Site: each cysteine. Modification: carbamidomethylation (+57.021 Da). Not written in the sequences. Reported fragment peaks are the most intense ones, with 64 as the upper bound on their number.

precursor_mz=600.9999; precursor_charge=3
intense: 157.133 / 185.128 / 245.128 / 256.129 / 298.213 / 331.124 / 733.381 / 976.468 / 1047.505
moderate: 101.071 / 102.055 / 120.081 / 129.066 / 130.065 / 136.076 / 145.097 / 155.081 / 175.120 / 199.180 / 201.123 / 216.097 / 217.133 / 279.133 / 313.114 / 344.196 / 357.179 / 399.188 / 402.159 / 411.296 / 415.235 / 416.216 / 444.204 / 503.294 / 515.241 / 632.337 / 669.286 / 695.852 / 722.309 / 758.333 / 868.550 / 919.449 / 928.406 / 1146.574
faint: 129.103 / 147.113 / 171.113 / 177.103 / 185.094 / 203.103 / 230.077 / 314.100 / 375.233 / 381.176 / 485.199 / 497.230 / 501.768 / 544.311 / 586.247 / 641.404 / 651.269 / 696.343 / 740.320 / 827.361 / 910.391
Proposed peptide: AILIPFVAGGETEQTVR (99%)
Modifications: none; Molecular formula: C81H133N21O25; Mass error: -0.2 ppm; Cleavages seen: 12 of 16; Precursor neutral mass: 1799.978 Da
Fragment annotation:
ion	m/z
b3	298.213
a2	157.133
b2	185.128
y9	976.468
y10	1047.505
y6	733.381
internal PFV	344.196
imm F	120.081
y4	503.294
y11	1146.574
y5	632.337
imm Q	101.071
y1	175.120
imm E	102.055
y8	919.449
internal PFVA	415.235
y13²⁺	695.852
b4	411.296
y3	375.233

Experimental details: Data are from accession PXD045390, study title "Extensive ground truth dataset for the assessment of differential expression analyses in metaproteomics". Protein digestion was performed with trypsin. Instrument: Orbitrap Exploris 480, HCD.